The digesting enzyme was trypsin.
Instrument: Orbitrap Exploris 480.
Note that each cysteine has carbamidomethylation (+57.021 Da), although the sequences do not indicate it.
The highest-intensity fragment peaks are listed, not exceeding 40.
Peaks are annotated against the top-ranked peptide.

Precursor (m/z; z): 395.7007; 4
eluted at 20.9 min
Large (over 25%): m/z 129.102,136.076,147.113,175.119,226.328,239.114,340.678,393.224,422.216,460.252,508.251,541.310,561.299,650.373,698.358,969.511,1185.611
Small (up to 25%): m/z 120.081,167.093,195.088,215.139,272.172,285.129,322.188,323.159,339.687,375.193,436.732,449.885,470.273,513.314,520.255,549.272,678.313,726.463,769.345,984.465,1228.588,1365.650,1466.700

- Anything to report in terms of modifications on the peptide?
  The answer is no.

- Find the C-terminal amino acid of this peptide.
  It is arginine (R).

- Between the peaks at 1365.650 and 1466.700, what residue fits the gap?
  The interval measures 101.050 and matches threonine (T), residue mass 101.048.

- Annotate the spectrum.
  175.119	y1
215.139	b2
272.172	y2
340.678	y6-H2O 2+
460.252	y4
561.299	y5
698.358	y6
769.345	b7
1228.588	y11
1365.650	y12
1466.700	y13

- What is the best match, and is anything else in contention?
  LTHDTSNIHTSTPR
Estimated probability: 99%
Also possible: none close
Another precursor seems to contribute: ALREAHDAFR, 3+, precursor 395.88. Ions: y2 322.188, y3 393.224, b4 470.273, y4 508.251, b5 541.310